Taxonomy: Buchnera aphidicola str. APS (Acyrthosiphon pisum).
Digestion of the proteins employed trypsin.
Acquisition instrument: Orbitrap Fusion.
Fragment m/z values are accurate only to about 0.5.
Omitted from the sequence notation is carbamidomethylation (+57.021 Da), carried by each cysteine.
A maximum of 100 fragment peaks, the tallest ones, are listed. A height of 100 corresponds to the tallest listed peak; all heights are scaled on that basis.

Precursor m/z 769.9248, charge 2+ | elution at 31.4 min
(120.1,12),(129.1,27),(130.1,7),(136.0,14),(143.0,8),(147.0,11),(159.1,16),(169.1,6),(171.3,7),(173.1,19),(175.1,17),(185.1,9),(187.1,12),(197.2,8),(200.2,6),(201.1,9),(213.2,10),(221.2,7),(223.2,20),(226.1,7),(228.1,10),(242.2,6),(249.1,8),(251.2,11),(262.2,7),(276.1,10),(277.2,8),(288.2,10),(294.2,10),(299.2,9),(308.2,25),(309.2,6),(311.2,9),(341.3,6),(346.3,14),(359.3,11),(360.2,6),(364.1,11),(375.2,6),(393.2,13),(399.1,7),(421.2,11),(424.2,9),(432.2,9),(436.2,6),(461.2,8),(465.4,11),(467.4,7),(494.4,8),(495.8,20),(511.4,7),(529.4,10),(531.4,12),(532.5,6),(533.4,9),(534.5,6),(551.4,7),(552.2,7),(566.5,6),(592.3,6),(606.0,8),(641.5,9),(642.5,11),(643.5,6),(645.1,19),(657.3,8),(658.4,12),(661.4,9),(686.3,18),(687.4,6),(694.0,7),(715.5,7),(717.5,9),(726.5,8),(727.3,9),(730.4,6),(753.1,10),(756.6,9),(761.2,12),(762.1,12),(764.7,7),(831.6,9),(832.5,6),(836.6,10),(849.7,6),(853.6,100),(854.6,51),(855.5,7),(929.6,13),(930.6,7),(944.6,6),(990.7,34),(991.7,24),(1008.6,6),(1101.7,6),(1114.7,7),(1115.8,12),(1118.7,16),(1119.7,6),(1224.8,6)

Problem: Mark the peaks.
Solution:
mz,ion
175.1,y1
288.2,y2
359.3,y3
529.4,y5
642.5,y6
756.6,y7
853.6,y8
990.7,y9
1118.7,y10
645.1,y12^2
726.5,y13^2
251.2,b2
308.2,b3
421.2,b4
686.3,b6
341.3,y3-H2O
511.4,y5-H2O
836.6,y8-NH3
1101.7,y10-NH3
531.4,b5-H2O
223.2,a2
393.2,a4
658.4,a6
761.2,precursor-H2O^2
136.0,immonium Y
532.5,b5-H2O isotope
687.4,b6 isotope
854.6,y8 isotope
991.7,y9 isotope
1119.7,y10 isotope

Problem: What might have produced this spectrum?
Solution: SYGIQHPNLGIALR - confident, 99%

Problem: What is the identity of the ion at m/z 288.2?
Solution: The signal at m/z 288.2 corresponds to y2, namely the last 2 residues (LR), charge 1+.

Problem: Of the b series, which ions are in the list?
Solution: b2, b3, b4 and b6.

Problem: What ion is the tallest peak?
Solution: Assignment for m/z 853.6: y8, i.e. the last 8 residues (PNLGIALR), charge 1+.

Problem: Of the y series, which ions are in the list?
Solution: y1, y2, y3, y5, y6, y7, y8, y9, y10, y12 and y13.